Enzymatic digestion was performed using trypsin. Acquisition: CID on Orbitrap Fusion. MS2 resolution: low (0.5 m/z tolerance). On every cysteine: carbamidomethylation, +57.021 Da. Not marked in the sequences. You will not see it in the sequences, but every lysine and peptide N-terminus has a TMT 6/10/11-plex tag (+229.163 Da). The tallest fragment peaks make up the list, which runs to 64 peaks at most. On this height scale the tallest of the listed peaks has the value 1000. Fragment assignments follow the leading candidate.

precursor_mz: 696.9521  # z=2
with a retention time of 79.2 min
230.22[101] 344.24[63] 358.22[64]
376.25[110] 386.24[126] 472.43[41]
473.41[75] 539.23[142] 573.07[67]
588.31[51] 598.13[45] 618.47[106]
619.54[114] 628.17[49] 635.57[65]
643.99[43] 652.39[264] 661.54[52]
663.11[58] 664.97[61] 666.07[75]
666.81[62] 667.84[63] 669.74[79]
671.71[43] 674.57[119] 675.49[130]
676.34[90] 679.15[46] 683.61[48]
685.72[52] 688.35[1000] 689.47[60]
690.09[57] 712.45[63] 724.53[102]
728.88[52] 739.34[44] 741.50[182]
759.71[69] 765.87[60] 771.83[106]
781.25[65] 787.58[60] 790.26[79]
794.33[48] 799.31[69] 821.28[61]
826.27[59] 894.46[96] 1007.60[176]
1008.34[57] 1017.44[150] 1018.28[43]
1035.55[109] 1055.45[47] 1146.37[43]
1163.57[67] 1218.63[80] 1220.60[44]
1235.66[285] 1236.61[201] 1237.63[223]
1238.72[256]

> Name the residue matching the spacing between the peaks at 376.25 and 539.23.
A residue mass of 163.06, that of tyrosine (Y), matches the observed gap of 162.98.

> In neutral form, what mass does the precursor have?
1391.890 Da = 2 × (m/z − 1.00728).

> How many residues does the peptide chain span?
Its length is 7 residues.

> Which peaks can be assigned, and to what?
y1 +K = 376.25, y2 +Y = 539.23, y3 +L = 652.39, y5 +IE = 894.46, y6 +L = 1007.60, b1 +R = 386.24, b4 +LIE = 741.50, precursor-H2O++ = 688.35

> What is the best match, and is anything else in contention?
RLIELYK [99%]

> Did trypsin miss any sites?
Yes: after R1 (1 in all).

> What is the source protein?
Transaldolase (TALDO1, P37837), residues 124 to 130.

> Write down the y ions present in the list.
y1, y2, y3, y5 and y6.